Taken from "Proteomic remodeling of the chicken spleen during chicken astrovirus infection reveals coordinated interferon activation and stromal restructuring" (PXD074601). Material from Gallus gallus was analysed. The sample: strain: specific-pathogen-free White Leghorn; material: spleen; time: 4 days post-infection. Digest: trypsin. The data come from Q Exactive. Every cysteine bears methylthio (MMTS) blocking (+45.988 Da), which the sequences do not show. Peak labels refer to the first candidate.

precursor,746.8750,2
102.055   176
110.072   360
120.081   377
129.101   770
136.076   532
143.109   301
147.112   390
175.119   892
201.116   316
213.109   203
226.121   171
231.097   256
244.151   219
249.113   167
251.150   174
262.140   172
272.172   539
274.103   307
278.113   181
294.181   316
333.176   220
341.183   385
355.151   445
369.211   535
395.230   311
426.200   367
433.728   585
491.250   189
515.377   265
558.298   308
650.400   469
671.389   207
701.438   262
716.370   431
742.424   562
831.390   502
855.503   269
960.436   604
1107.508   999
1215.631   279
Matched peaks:
136.076,Y immonium
175.119,y(1)
272.172,y(2)
274.103,internal DGT
278.113,b(2)
558.298,y(5)
671.389,y(6)
742.424,y(7)
855.503,y(8)
1215.631,y(12)
Possible peptides:
- YNSDGTIAIASQPR (secure, 99%)
PTMs: none; Mass error: +2.5 ppm; Share of listed intensity explained: 27%; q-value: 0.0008; Observed mass: 1491.735 Da; Order not shown by the fragments: Y1-N2, S3-T6, A10-Q12